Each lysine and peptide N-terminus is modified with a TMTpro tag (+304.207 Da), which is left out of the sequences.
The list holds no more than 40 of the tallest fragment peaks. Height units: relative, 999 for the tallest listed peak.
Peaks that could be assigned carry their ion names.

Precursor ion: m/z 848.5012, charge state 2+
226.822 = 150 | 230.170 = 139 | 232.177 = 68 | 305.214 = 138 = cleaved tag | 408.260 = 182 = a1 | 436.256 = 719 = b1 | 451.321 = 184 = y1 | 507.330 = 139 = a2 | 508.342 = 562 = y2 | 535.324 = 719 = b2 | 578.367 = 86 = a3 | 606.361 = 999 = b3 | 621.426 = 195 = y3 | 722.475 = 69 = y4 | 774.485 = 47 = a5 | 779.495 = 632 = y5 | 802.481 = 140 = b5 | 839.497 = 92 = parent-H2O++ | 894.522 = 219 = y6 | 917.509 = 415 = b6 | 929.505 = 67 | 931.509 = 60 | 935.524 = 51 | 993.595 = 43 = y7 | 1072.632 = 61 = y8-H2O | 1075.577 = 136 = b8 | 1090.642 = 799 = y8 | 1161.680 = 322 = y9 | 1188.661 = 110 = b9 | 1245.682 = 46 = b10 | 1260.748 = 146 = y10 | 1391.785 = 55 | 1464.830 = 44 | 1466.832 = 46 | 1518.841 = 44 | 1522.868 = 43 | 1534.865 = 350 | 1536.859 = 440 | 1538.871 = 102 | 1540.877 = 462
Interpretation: MVAPVDGTIGK
Probability: 0.99
PTMs: only the fixed ones | Theoretical neutral mass: 1694.9886 Da | Precursor error: -0.5 ppm | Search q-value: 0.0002

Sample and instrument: Cleavage enzyme: trypsin. Measurements were performed with Orbitrap Fusion Lumos as the instrument.